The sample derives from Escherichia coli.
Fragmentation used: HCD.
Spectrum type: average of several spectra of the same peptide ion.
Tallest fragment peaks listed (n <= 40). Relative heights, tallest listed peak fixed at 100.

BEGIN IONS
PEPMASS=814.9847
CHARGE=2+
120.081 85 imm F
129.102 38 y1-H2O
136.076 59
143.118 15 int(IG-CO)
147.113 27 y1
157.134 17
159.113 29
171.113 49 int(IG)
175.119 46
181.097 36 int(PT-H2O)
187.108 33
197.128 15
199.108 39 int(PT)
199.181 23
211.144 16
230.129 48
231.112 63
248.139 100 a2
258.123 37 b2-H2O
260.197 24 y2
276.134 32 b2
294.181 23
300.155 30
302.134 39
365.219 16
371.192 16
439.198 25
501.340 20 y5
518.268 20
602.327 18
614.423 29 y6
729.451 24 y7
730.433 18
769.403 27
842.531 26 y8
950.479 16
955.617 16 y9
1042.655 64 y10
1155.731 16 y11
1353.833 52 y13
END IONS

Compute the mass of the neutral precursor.
Mass (neutral) 1627.955 Da, computed as (m/z − 1.00728) × 2.

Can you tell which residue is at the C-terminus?
Lysine, written K.

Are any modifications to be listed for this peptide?
The answer is no.

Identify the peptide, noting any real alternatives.
- QFPTISLLDIGAILK - near certain, 99%

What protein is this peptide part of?
Uncharacterized ABC transporter permease YbbP (ybbP, P77504), residues 654 to 668.

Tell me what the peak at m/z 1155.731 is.
m/z 1155.731, ion y11, the last 11 residues (ISLLDIGAILK), charge 1+.

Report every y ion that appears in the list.
y1, y2, y5, y6, y7, y8, y9, y10, y11 and y13.